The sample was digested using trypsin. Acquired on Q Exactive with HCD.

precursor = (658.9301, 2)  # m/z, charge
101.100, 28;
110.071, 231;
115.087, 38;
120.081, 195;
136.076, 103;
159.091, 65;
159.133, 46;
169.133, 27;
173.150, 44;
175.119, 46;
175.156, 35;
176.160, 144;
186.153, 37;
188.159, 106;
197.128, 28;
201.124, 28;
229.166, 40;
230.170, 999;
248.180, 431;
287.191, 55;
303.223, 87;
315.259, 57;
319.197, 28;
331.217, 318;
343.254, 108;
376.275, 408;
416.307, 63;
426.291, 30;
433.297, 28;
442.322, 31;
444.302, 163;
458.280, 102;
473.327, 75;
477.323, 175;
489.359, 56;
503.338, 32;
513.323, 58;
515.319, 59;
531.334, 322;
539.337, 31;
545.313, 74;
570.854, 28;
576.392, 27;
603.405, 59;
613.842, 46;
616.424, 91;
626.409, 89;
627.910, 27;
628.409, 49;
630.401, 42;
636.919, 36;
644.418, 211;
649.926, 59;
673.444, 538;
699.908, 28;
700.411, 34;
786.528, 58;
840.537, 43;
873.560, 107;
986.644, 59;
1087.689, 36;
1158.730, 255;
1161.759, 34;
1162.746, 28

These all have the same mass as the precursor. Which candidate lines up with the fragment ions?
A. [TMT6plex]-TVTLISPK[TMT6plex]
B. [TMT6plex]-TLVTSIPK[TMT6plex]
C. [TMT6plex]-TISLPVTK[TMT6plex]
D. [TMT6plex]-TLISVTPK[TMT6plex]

C - [TMT6plex]-TISLPVTK[TMT6plex]. Series b and y, matched ions: 8 for A, 8 for B, 12 for C and 8 for D.

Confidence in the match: very high, 99%
Assignments: 169.133 [internal PV-CO], 197.128 [internal PV], 201.124 [internal IS], 230.170 [intact tag], 303.223 [a1], 331.217 [b1], 376.275 [y1], 416.307 [a2], 426.291 [b2-H2O], 444.302 [b2], 477.323 [y2], 503.338 [a3], 513.323 [b3-H2O], 531.334 [b3], 576.392 [y3], 616.424 [a4], 626.409 [b4-H2O], 644.418 [b4], 649.926 [precursor-H2O²⁺], 673.444 [y4], 786.528 [y5], 840.537 [b6], 873.560 [y6], 986.644 [y7]